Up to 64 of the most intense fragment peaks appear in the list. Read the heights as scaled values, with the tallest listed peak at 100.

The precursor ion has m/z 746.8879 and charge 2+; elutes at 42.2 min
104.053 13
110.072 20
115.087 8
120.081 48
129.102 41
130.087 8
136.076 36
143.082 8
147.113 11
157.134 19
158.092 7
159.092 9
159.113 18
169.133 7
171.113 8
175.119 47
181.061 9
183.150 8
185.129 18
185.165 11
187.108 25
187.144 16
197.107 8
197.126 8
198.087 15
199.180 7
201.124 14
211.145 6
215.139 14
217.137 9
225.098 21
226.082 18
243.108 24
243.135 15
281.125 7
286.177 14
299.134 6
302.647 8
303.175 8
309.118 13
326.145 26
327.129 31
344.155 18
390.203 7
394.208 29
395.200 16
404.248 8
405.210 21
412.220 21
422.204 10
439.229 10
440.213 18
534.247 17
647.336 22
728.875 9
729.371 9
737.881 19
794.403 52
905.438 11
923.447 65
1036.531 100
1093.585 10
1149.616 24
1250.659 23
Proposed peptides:
  QNTILEFIETER: 0.99
Modified residues: none
Molecular formula: C65H105N17O23
Error: +2.9 ppm
Cleavages seen: 9 of 11
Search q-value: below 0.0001
Measured neutral mass: 1491.761 Da
Order taken from the database: Q1-N2, T10-E11
Assigned peaks: {"F immonium": 120.081, "y1-NH3": 158.092, "y1": 175.119, "int. TI-CO": 187.144, "int. TI": 215.139, "b2-H2O": 225.098, "b2-NH3": 226.082, "b2": 243.108, "int. LE": 243.135, "b3-H2O": 326.145, "b3-NH3": 327.129, "b3": 344.155, "int. LEF": 390.203, "y3": 405.210, "b4-H2O": 439.229, "b4-NH3": 440.213, "y4": 534.247, "y5": 647.336, "precursor-H2O²⁺": 737.881, "y6": 794.403, "y7-H2O": 905.438, "y7": 923.447, "y8": 1036.531, "y9": 1149.616, "y10": 1250.659}

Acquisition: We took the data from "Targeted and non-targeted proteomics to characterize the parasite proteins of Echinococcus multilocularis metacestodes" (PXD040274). Species: Echinococcus multilocularis. Vesicle tissue lysed in 8 M urea, reduced, alkylated, short SDS-PAGE, lane cut into five slices, in-gel trypsin digestion; nanoLC C18 40-min gradient on Q Exactive, data-dependent top-10 label-free acquisition. Sample details: material: metacestode vesicle tissue; method: nanoLC C18, Q Exactive, data-dependent label-free. Peptides were produced with trypsin as the protease. The spectra were recorded with HCD fragmentation.